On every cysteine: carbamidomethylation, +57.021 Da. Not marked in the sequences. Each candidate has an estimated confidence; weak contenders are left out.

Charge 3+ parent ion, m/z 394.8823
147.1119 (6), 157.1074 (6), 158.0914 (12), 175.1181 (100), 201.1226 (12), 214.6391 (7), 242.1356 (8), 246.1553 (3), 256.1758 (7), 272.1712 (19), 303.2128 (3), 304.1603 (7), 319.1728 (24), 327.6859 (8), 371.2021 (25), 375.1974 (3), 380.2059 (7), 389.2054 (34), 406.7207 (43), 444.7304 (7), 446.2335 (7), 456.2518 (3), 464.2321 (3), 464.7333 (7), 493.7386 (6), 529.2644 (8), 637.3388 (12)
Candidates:
- RVN(+0.98)GTPERPR (prob. 0.99)
Elemental formula: C48H83N19O16 | Monoisotopic mass: 1181.6265 Da | Explained intensity: 78% | Backbone bonds with an ion: 6 of 9 | Order not shown by the fragments: R1-V2, G4-T5, P6-E7
Peak assignments:
147.1119 6 none
157.1074 6 y1-H2O
158.0914 12 y1-NH3
175.1181 100 y1
201.1226 12 none
214.6391 7 y3 2+
242.1356 8 none
246.1553 3 none
256.1758 7 b2
272.1712 19 y2
303.2128 3 none
304.1603 7 none
319.1728 24 y5-NH3 2+
327.6859 8 y5 2+
371.2021 25 b3
375.1974 3 none
380.2059 7 none
389.2054 34 precursor-NH3 3+
406.7207 43 y7 2+
444.7304 7 none
446.2335 7 none
456.2518 3 none
464.2321 3 y8 2+
464.7333 7 none
493.7386 6 none
529.2644 8 none
637.3388 12 y5-NH3

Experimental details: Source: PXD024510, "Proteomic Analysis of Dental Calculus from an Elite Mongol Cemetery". Sample details: organism: Homo sapiens; material: dental calculus (archaeological); extract: SP3 protein extraction, trypsin digest. Cleaved with trypsin. The mass spectrometer used for acquisition was Q Exactive.